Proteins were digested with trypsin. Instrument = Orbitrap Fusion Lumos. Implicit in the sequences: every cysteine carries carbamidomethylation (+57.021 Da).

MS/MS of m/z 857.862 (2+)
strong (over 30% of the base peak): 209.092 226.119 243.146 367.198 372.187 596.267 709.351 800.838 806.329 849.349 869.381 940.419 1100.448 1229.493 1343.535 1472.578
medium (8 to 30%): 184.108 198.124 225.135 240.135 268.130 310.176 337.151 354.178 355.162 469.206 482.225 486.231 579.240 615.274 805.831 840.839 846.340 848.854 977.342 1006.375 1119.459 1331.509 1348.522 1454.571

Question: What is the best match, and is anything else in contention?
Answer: NKENECACINDGYK (confidence 0.99)

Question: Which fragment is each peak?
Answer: 310.176 y2, 367.198 y3, 482.225 y4, 596.267 y5, 709.351 y6, 869.381 y7, 940.419 y8, 1100.448 y9, 1229.493 y10, 1343.535 y11, 1472.578 y12, 800.838 y13++, 243.146 b2, 372.187 b3, 486.231 b4, 615.274 b5, 846.340 b7, 1006.375 b8, 1119.459 b9, 1348.522 b11, 579.240 y5-NH3, 1454.571 y12-H2O, 225.135 b2-H2O, 226.119 b2-NH3, 354.178 b3-H2O, 355.162 b3-NH3, 469.206 b4-NH3, 1331.509 b11-NH3, 848.854 prec-H2O++, 849.349 prec-NH3++